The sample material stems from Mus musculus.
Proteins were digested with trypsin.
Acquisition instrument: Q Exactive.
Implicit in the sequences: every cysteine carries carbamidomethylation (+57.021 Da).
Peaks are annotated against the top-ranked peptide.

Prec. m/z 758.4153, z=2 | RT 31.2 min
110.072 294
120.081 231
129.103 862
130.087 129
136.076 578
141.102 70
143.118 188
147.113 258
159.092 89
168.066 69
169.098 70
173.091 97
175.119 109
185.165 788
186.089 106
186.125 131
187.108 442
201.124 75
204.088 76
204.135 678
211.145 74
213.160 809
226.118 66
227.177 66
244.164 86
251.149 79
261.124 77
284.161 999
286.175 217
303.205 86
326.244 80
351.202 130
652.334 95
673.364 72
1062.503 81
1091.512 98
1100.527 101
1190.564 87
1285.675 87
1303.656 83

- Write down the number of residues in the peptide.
  Number of residues: 13.

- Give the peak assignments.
  y1 +K = 147.113 | y2 +G = 204.135 | y3 +V = 303.205 | y9 = 1091.512 | y10 +V = 1190.564 | y11 +L = 1303.656 | y11²⁺ = 652.334 | b2 +IV = 213.160 | b3 +L = 326.244 | b9 = 1100.527 | y1-H2O = 129.103 | y1-NH3 = 130.087 | y2-H2O = 186.125 | y2-NH3 = 187.108 | y3-NH3 = 286.175 | y11-H2O = 1285.675 | a2 = 185.165

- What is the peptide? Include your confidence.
  1. IVLVDDRECLVGK (prob. 99%)

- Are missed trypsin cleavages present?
  1 found, after R7.

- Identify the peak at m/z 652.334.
  m/z: 652.334 | Ion: y11²⁺ | Description: the last 11 residues (LVDDRECLVGK), charge 2+